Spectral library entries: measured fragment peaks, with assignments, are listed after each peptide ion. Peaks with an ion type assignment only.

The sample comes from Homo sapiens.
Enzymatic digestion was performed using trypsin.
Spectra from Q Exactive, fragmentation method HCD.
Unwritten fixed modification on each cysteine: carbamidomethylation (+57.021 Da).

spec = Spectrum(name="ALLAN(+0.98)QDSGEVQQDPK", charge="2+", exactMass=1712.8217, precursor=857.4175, peaks={129.102: (17, "y1-H2O"), 147.112: (8, "y1"), 157.133: (49, "a2"), 185.128: (100, "b2"), 226.155: (11, "y2-H2O"), 244.093: (12, "int N(+0.98)Q"), 244.165: (94, "y2"), 298.212: (80, "b3"), 300.155: (27, "int LAN(+0.98)"), 315.129: (6, "int AN(+0.98)Q"), 341.253: (7, "a4"), 359.118: (6, "int N(+0.98)QD"), 359.192: (14, "y3"), 369.249: (20, "b4"), 372.150: (13, "int QQD"), 428.213: (6, "int LAN(+0.98)Q"), 430.156: (10, "int AN(+0.98)QD"), 471.219: (9, "int VQQD"), 484.276: (9, "b5"), 487.251: (17, "y4"), 543.240: (7, "y10-NH3++"), 597.297: (7, "y5-H2O"), 598.282: (7, "y5-NH3"), 612.335: (5, "b6"), 615.309: (34, "y5"), 714.377: (29, "y6"), 843.419: (11, "y7"), 900.440: (41, "y8"), 987.477: (59, "y9"), 1000.454: (6, "b10"), 1102.507: (68, "y10"), 1212.552: (6, "y11-H2O"), 1213.531: (26, "y11-NH3"), 1230.559: (30, "y11"), 1328.558: (8, "y12-NH3"), 1345.584: (58, "y12"), 1399.596: (6, "y13-NH3"), 1416.621: (52, "y13"), 1529.700: (7, "y14")})
How sure: 99%